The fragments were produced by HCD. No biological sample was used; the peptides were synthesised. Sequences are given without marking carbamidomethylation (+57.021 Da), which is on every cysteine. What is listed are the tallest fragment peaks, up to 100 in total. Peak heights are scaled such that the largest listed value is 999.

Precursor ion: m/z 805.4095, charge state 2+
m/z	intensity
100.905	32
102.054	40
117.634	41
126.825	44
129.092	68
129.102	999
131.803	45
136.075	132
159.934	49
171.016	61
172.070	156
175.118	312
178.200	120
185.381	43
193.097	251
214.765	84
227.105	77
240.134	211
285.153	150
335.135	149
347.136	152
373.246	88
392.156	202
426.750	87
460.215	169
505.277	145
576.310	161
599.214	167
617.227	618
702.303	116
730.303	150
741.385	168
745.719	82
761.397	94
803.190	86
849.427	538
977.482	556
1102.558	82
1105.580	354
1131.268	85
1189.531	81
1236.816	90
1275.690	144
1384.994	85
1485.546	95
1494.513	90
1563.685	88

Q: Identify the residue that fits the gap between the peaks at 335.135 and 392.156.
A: Gap of 57.021 observed, consistent with residue mass 57.021 for glycine (G).

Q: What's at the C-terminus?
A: Arginine, symbol R.

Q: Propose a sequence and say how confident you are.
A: GYNGLKQCLATTQR, 99%

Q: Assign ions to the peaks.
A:
  136.08 Imm-Y
  175.12 y(1)+
  193.10 a(2)+
  335.14 b(3)+
  392.16 b(4)+
  505.28 y(4)+
  576.31 y(5)+
  761.40 b(7)+
  849.43 y(7)+
  977.48 y(8)+
  1105.58 y(9)+
  1275.69 y(11)+

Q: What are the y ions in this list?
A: y1, y4, y5, y7, y8, y9 and y11.

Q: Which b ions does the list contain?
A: b3, b4 and b7.

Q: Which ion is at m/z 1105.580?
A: That's y(9)+ at m/z 1105.580, in other words the last 9 residues (KQCLATTQR), charge 1+.

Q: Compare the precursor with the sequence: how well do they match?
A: The m/z should be 805.4094 in theory, so the error is +0.1 ppm.